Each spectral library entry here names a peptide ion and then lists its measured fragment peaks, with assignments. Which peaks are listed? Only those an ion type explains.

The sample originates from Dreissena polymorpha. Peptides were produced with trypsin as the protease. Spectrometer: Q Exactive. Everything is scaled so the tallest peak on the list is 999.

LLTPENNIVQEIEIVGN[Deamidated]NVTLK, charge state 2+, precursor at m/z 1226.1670
<pre>
341.15|268 "PEN internal"
361.24|343 "y3"
455.19|301 "PENN internal"
568.27|459 "PENNI internal"
574.36|658 "y5"
689.39|335 "y6"
746.41|999 "y7"
845.47|674 "y8"
958.56|308 "y9"
1087.60|466 "y10"
1200.68|398 "y11"
1329.72|401 "y12"
1440.77|369 "y13-17"
1457.79|467 "y13"
1556.85|736 "y14"
</pre>
Confidence: 95%